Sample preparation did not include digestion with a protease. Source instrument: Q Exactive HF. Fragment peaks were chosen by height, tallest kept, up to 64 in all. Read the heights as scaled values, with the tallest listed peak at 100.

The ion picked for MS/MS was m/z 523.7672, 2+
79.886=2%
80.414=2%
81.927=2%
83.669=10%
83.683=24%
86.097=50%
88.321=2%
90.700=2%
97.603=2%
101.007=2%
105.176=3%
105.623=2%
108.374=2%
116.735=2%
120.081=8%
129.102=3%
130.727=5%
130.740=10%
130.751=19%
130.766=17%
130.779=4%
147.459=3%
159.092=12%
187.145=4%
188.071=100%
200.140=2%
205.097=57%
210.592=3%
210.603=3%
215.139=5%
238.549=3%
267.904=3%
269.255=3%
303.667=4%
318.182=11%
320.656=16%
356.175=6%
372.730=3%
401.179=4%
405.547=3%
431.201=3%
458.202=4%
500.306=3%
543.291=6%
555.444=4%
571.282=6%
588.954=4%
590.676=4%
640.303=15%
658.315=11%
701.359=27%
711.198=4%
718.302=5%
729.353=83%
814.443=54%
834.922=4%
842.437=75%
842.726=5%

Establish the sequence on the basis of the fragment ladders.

The precursor at m/z 523.7672, charge 2+, has a neutral mass of 1045.520 Da.

b ions, from the N-terminus, starting at a proton (1.007):
b 401.179: +400.172 = a stretch that the mass alone does not identify
b 458.202: +57.023 = G
b 571.282: +113.080 = L/I
b 658.315: +87.033 = S
b 729.353: +71.038 = A
b 842.437: +113.084 = L/I
Step from the final b ion to the whole peptide (MH+ - H2O): 186.08 = W

These steps get as far as (400.172 Da)GLSALW, leaving the gaps open. L = Leu or Ile.

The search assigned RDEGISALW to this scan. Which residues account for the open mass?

400.172: RDE, 400.171 by calculation
Its calculated mass is 1045.519 Da, and the precursor gives 1045.520.

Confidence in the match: 99%
Interpreted peaks: 86.097 (imm. L/I); 159.092 (imm. W); 205.097 (y1); 318.182 (y2); 320.656 (b6-H2O^2); 356.175 (b7-H2O^2); 401.179 (b3); 458.202 (b4); 543.291 (a5); 571.282 (b5); 640.303 (b6-H2O); 658.315 (b6); 701.359 (a7); 729.353 (b7); 814.443 (a8); 842.437 (b8)